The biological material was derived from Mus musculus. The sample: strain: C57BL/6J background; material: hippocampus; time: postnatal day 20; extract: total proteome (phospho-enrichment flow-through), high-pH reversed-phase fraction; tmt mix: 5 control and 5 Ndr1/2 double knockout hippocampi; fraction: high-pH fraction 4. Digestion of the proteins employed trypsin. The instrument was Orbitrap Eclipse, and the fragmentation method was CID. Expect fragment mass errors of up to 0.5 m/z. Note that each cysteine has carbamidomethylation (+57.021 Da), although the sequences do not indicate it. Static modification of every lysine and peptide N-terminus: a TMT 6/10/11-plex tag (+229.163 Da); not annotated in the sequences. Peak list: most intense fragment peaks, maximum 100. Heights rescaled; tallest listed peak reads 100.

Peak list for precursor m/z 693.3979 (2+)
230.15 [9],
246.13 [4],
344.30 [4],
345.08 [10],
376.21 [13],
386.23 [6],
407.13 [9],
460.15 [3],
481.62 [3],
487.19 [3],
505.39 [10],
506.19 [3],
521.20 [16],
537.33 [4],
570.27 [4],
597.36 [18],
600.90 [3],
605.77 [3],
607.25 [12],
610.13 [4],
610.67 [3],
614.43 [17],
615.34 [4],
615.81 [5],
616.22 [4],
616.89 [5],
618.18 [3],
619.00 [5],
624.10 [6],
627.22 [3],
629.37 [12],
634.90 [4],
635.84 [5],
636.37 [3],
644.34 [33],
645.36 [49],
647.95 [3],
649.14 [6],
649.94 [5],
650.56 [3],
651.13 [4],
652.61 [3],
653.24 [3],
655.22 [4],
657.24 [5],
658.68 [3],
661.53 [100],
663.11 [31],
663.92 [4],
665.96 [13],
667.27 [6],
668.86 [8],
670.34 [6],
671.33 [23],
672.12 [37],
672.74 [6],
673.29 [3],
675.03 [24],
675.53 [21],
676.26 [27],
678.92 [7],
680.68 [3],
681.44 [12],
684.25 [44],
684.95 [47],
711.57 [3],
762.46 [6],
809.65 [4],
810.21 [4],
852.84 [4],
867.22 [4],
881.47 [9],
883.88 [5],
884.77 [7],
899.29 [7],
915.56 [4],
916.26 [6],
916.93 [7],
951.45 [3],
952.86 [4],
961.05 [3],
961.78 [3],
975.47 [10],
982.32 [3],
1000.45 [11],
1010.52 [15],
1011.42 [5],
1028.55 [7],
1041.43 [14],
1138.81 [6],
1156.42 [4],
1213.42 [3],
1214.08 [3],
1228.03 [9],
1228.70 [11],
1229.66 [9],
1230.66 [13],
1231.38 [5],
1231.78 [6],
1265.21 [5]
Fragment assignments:
y1: 376.21
y2: 505.39
y4: 762.46
y6: 1000.45
b1: 386.23
b5: 881.47
b6: 1010.52
b3-17: 607.25
precursor-18^2: 684.25
b6 isotope: 1011.42
Candidates, best first: {"RTHQEEK": "fair, 80%", "none of these": "speculative, 20%"}
Neutral mass: 1384.781 Da